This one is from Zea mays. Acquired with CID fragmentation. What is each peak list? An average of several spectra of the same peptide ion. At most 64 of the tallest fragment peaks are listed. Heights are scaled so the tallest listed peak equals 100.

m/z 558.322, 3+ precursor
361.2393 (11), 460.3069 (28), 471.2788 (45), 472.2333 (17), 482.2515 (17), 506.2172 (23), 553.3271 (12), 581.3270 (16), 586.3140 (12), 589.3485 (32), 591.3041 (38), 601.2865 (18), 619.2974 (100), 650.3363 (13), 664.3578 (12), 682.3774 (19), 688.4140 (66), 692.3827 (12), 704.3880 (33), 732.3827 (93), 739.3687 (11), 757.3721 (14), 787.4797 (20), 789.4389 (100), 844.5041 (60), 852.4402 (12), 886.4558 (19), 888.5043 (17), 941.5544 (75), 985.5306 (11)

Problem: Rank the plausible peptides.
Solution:
1) KDDFLLPGVVEVTIK (firm, 99%)

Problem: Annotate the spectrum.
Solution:
m/z 361.2393: y_3
m/z 460.3069: y_4
m/z 589.3485: y_5
m/z 688.4140: y_6
m/z 787.4797: y_7
m/z 844.5041: y_8
m/z 941.5544: y_9
m/z 471.2788: y_9(2+)
m/z 506.2172: b_4
m/z 619.2974: b_5
m/z 732.3827: b_6
m/z 886.4558: b_8
m/z 985.5306: b_9
m/z 601.2865: b_5-H2O
m/z 591.3041: a_5
m/z 704.3880: a_6
m/z 482.2515: internal-PGVVE
m/z 581.3270: internal-PGVVEV